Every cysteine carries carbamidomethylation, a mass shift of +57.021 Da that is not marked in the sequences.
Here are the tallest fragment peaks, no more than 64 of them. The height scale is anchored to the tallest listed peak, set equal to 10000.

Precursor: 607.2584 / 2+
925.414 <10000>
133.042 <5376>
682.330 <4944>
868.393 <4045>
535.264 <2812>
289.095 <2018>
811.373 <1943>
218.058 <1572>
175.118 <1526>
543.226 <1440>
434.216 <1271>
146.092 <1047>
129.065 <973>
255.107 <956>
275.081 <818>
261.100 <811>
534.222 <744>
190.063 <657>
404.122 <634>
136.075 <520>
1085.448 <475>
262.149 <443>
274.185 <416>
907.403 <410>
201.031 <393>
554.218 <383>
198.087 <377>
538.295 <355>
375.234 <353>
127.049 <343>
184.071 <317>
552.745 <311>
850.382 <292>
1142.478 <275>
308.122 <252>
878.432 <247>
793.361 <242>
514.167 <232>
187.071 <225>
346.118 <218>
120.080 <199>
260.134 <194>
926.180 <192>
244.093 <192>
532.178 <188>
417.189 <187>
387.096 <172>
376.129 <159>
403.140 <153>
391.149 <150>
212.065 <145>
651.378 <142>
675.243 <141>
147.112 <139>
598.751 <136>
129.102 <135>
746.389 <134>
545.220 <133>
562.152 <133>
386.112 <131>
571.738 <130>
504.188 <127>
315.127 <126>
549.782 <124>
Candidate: AGCGGEFTCVR
Assignment confidence: 99%
Monoisotopic mass: 1212.5016 Da; Precursor error: +0.6 ppm; Matched intensity: 83%; Bonds covered: 10 of 10; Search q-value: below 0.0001; Organism: Caenorhabditis elegans; Neutral mass: 1212.502 Da; Stretches of unproven order: none
Peaks accounted for: 175.12 [y1+]; 274.19 [y2+]; 434.22 [y3+]; 535.26 [y4+]; 682.33 [y5+]; 811.37 [y6+]; 868.39 [y7+]; 925.41 [y8+]; 1085.45 [y9+]; 543.23 [y9++]; 571.74 [y10++]; 129.07 [b2+]; 289.10 [b3+]; 346.12 [b4+]; 403.14 [b5+]; 532.18 [b6+]; 417.19 [y3-NH3+]; 793.36 [y6-H2O+]; 850.38 [y7-H2O+]; 907.40 [y8-H2O+]; 534.22 [y9-H2O++]; 514.17 [b6-H2O+]; 261.10 [a3+]; 504.19 [a6+]; 187.07 [GE internal]; 190.06 [GC-CO internal]; 218.06 [GC internal]; 244.09 [GGE internal]; 275.08 [GCG internal]; 404.12 [CGGE internal]; 120.08 [imm(F)]; 133.04 [imm(C(cam))]

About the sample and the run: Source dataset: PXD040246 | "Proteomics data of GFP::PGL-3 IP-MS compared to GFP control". Sample: Caenorhabditis elegans. Sample conditions: material: embryos; treatment: heat stress (26 °C); extract: GFP-Trap immunoprecipitation. Proteolysis: trypsin. Data were collected with HCD fragmentation on Orbitrap Exploris 480.